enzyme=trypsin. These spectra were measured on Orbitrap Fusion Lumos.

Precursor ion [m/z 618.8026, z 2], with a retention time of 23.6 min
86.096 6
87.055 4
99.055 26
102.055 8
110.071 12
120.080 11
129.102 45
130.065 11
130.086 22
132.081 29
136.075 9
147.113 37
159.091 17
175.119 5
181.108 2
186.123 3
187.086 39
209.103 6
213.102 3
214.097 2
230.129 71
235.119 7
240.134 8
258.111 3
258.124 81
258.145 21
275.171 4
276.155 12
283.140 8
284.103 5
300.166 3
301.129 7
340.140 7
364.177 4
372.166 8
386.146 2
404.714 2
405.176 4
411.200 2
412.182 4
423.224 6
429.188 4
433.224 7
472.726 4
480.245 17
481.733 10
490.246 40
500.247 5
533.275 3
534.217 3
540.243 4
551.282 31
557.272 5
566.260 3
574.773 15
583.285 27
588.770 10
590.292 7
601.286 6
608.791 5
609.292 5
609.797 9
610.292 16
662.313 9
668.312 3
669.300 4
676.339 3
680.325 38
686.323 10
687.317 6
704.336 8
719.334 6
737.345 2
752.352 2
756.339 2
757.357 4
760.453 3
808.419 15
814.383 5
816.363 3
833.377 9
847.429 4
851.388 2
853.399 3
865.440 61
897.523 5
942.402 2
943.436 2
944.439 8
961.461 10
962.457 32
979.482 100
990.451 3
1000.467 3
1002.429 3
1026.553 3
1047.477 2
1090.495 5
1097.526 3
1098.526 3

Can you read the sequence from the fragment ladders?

Precursor at m/z 618.8026 and 2+, hence neutral mass 1235.591 Da.

y series, reading in from the C-terminus, initial value water plus a proton (19.018):
y1 147.113: +128.095 = K
y2 276.155: +129.042 = E
y3 423.224: +147.069 = F
y4 480.245: +57.021 = G
y5 551.282: +71.037 = A
y6 680.325: +129.043 = E
y7 808.419: +128.094 = K
y8 865.440: +57.021 = G
y9 979.482: +114.042 = N
Gap from the last y ion to MH+: 257.12 = a gap that fits A + W, or E + Q (order open)

b ions read from the N-terminal end; the starting point is a proton (1.007):
b2 258.124: +257.117 = a gap that fits A + W, or E + Q (order open)
b3 372.166: +114.042 = N
b4 429.188: +57.022 = G
b6 686.323: +257.135 = a gap that fits A + W, or E + K, or R + T (order open)
b7 757.357: +71.034 = A
b8 814.383: +57.026 = G
b10 1090.495: +276.112 = a gap that fits E + F (order open)
Subtracting water and the last b ion from MH+: 128.09 = K

So far the sequence reads [257.117 Da]NGKEAGFEK, with masses in place of the unread parts.

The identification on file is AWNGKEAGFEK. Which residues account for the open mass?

AW weighs 257.116, for the gap of 257.117.
Its calculated mass is 1235.593 Da, and the precursor gives 1235.591.

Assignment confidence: 0.99
Ions assigned: y9 979.482; b2 258.124; a2 230.129; y8 865.440; y1-H2O 129.102; y9++ 490.246; y6 680.325; y1 147.113; y9-NH3 962.457; y5 551.282; y10++ 583.285; y1-NH3 130.086; y2-H2O 258.145; imm W 159.091; y4 480.245; precursor-NH3++ 610.292; y10-NH3++ 574.773; y7 808.419; y2 276.155; imm F 120.080; y9-NH3++ 481.733; b6 686.323; y6-H2O 662.313; precursor-H2O++ 609.797; b3 372.166; imm E 102.055; int. WN 301.129; y8++ 433.224; y3 423.224; b8 814.383; b10 1090.495; b7 757.357; imm N 87.055; b4 429.188; int. EAGF 405.176; y8-H2O 847.429; b6-NH3 669.300; int. GK 186.123; int. NGK 300.166; b6-H2O 668.312; y5-H2O 533.275; int. EAG 258.111; b9-H2O 943.436; y7++ 404.714